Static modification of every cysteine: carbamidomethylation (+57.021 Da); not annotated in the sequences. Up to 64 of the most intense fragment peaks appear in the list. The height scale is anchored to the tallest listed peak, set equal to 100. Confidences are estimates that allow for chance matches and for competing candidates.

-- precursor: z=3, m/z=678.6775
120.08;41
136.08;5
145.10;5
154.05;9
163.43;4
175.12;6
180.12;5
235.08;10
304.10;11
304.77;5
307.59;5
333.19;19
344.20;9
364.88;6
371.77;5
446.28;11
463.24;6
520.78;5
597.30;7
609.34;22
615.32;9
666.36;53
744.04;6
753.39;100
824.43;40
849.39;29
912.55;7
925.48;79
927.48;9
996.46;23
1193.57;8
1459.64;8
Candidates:
#1 SM(ox)SLWVEFITASGYLSAR (prob. 0.99)
Modifications: oxidation on M2
Explained intensity: 80%
Cleavages seen: 11 of 17
Measured neutral mass: 2033.011 Da
Order not shown by the fragments: S1-M2, S3-E7, S16-A17
Annotation: y7 at 753.39 | y9 at 925.48 | y6 at 666.36 | immonium F at 120.08 | y8 at 824.43 | b7 at 849.39 | b8 at 996.46 | y5 at 609.34 | y3 at 333.19 | b3-H2O at 304.10 | y4 at 446.28 | b2 at 235.08 | y1 at 175.12 | y9++ at 463.24 | immonium Y at 136.08

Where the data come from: The sample comes from Homo sapiens. Digestion: trypsin. Peptides were fragmented with HCD.